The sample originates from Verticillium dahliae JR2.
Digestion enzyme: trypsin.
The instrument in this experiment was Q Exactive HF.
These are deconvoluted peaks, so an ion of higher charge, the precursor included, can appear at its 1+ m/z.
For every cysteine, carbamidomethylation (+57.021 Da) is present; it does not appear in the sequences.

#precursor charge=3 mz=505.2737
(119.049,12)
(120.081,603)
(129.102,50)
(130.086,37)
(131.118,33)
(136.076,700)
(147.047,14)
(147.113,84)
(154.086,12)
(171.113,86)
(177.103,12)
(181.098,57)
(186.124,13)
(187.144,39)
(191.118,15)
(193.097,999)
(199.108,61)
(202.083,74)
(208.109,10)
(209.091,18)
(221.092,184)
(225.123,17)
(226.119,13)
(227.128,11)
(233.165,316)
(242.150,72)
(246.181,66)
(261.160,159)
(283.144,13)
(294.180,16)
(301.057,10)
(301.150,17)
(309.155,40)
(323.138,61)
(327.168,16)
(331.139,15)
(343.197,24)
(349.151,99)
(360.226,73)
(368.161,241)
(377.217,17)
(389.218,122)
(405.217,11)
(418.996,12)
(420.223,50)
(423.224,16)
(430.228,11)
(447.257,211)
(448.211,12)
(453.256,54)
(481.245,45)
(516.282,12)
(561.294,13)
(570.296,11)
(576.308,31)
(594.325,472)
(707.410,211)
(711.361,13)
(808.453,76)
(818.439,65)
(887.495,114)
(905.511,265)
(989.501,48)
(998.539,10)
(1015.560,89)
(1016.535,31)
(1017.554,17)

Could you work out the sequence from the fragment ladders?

For precursor m/z 505.2737 and charge 3+: neutral mass 1512.799 Da.

Starting from water plus a proton (19.018), the y series reads from the C-terminus:
y1 147.113: +128.095 = K
y2 246.181: +99.068 = V
y3 360.226: +114.045 = N
y4 447.257: +87.031 = S
y5 594.325: +147.068 = F
y6 707.410: +113.085 = L/I
y7 808.453: +101.043 = T
y8 905.511: +97.058 = P
Taking the last y ion from MH+ leaves 608.30 = a gap that this step does not resolve

Starting from a proton (1.007), the b series reads from the N-terminus:
b2 221.092: +220.085 = a gap that could be G + Y
b3 368.161: +147.069 = F
b4 481.245: +113.084 = L/I

Across the two ladders, b 481.245 to the complement of y 905.511: 128.06 = Q

Result: <gap 220.085>FLQPTLFSNVK, incomplete where a mass is shown. L is written for L/I.

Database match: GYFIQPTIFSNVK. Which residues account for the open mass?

220.085 = GY (calculated 220.085)
Peptide mass: 1512.798 Da (calculated).

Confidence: confident, 99%
Matched peaks: y(1) +K (147.113) | y(2) +V (246.181) | y(3) +N (360.226) | y(4) +S (447.257) | y(5) +F (594.325) | y(6) +I (707.410) | y(7) +T (808.453) | y(8) +P (905.511) | y(8)^2 (453.256) | b(2) +GY (221.092) | b(3) +F (368.161) | b(4) +I (481.245) | y(1)-18 (129.102) | y(1)-17 (130.086) | y(3)-17 (343.197) | y(4)-17 (430.228) | y(8)-18 (887.495) | y(9)-18 (1015.560) | y(9)-17 (1016.535) | a(2) (193.097) | internal PT-28 (171.113) | internal PT-18 (181.098) | internal PT (199.108) | internal SN (202.083) | internal QP (226.119) | internal FI-28 (233.165) | internal IQ (242.150) | internal FI (261.160) | internal SNV (301.150) | internal QPT-18 (309.155) | internal QPT (327.168) | internal FSN-18 (331.139) | internal FSN (349.151) | internal FIQ (389.218) | imm(F) (120.081) | imm(Y) (136.076)